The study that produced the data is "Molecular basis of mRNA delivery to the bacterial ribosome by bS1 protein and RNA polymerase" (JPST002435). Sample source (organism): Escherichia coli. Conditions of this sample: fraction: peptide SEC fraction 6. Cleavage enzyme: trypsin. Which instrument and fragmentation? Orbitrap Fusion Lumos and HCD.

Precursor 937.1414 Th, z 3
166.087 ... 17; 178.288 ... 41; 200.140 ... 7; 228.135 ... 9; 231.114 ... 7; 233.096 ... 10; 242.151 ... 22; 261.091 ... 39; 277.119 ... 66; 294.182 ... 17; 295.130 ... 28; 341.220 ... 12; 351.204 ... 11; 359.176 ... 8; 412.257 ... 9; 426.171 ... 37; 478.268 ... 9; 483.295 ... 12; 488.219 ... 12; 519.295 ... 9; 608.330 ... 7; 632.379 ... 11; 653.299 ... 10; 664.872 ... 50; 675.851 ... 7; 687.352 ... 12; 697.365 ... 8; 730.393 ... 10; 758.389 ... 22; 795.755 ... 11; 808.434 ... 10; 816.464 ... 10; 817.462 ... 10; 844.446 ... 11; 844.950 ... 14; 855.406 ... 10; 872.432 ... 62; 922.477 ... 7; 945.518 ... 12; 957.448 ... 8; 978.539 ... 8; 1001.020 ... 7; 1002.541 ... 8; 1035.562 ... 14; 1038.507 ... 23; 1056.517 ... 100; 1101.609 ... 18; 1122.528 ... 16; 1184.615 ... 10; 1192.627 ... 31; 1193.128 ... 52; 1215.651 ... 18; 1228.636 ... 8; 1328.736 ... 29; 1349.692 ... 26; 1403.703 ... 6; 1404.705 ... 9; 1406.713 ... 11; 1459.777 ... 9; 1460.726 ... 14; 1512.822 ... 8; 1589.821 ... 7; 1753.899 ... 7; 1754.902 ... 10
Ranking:
1) LQVAAGM[Oxidation]ANPSPPVGPALGQQGVNIMEF 0.99
Modified residues: oxidation on M7; Chemical formula: C123H197N33O38S2; Calculated mass: 2808.3939 Da; Explained intensity: 61%; Source protein: Large ribosomal subunit protein uL11 (rplK, P0A7J9); Protein positions: 11-38; Measured neutral mass: 2808.402 Da
Fragment annotation: 166.09 (y1); 200.14 (internal-QV-CO); 228.14 (internal-QV); 233.10 (internal-ME-CO); 242.15 (b2); 261.09 (internal-ME); 277.12 (y2-H2O); 294.18 (internal-PPV); 295.13 (y2); 341.22 (b3); 351.20 (internal-PPVG); 359.18 (internal-NIM); 412.26 (b4); 426.17 (y3); 478.27 (internal-PSPPV); 483.30 (b5); 488.22 (internal-NIME); 519.30 (internal-PPVGPA); 653.30 (y5); 687.35 (b7); 730.39 (a8); 758.39 (b8); 808.43 (b9-CH4SO); 855.41 (b9-NH3); 872.43 (b9); 1038.51 (b11-H2O); 1056.52 (b11); 1122.53 (y10); 1349.69 (b14); 1403.70 (y13); 1404.71 (y13 iso1); 1406.71 (b15); 1460.73 (y14); 1753.90 (y17); 1754.90 (y17 iso1)